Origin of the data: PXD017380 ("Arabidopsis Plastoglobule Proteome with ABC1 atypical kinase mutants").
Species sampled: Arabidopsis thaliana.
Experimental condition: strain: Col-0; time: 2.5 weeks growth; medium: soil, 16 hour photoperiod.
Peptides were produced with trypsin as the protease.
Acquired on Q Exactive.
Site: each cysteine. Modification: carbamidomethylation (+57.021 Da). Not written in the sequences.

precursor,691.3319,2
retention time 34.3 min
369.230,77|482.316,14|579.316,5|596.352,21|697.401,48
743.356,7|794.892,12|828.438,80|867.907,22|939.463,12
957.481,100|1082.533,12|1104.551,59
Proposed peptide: GGYFEMTNLPPR, probability 50% / GGYFEMTNIPPR, probability 50%
Mass alone cannot separate the I and L versions.
Labelled peaks, taking the likeliest candidate: 369.230: y3 | 482.316: y4 | 579.316: y5-NH3 | 596.352: y5 | 697.401: y6 | 828.438: y7 | 939.463: y8-H2O | 957.481: y8 | 1104.551: y9